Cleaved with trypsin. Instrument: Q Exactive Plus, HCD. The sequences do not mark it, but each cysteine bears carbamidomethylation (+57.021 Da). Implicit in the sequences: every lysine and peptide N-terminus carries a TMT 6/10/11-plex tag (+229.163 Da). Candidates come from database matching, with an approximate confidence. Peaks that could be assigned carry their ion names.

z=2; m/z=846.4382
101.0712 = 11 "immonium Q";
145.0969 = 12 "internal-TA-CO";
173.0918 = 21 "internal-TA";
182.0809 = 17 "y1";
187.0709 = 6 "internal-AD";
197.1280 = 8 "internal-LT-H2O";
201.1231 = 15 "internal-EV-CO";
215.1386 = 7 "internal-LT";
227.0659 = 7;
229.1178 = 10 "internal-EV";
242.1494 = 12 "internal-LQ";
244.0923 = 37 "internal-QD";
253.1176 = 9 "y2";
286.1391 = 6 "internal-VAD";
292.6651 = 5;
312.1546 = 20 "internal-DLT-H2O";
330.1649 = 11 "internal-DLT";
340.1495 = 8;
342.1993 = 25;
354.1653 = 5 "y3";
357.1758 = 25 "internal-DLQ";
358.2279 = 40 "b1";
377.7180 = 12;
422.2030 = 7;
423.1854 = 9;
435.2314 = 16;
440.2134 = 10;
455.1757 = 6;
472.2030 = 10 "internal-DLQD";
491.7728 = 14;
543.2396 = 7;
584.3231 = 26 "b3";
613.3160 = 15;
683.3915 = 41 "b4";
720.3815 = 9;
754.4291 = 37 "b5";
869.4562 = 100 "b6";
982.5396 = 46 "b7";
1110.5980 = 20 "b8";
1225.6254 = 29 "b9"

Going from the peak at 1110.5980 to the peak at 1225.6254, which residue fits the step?
For a gap of 115.0274, the match is aspartate (D), with residue mass 115.0269.

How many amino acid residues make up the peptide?
Length: 13 residues.

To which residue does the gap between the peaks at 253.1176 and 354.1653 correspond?
Delta = 101.0477; match: threonine (T) (residue mass 101.0477).

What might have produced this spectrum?
QPEVADLQDLTAY
Probability correct: 0.99

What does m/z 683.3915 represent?
The peak at m/z 683.3915 comes from b4, that is, the first 4 residues (QPEV), charge 1+.